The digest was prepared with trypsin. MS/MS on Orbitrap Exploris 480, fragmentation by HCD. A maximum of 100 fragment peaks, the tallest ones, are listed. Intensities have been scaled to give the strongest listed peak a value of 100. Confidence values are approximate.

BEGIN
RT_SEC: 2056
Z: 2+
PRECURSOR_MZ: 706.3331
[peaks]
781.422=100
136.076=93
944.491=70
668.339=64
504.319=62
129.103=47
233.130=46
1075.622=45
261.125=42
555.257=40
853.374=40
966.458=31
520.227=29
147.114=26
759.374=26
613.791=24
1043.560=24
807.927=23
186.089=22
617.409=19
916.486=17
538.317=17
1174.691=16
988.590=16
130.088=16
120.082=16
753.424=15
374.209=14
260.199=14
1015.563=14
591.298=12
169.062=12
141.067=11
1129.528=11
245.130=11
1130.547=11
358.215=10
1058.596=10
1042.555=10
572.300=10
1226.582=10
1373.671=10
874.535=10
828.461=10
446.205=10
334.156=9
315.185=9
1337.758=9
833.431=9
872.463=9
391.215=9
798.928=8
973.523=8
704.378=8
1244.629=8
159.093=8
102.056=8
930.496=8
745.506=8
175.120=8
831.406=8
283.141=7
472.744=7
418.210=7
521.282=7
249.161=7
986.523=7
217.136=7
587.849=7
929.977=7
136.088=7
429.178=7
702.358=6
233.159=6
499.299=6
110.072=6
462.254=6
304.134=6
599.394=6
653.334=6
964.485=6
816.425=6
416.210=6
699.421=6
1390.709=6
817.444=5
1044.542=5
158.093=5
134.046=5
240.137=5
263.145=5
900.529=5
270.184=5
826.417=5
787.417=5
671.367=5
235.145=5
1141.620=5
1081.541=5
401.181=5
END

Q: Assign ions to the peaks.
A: 134.05 = y1 | 520.23 = y4 | 853.37 = y6 | 966.46 = y7 | 1129.53 = y8 | 1226.58 = y9 | 613.79 = y9^2 | 186.09 = b2 | 283.14 = b3 | 446.21 = b4 | 169.06 = b2-17 | 429.18 = b4-17 | 158.09 = a2 | 418.21 = a4 | 374.21 = int(PYI) | 462.25 = int(FWK) | 521.28 = int(PYIF) | 591.30 = int(FWKE) | 102.06 = imm. E | 120.08 = imm. F | 136.08 = imm. Y | 159.09 = imm. W

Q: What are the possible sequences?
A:
#1 ANPYIFWKEED (99%)

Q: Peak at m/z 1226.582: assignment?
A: Ion: y9. m/z: 1226.582. Corresponds to the last 9 residues (PYIFWKEED), charge 1+.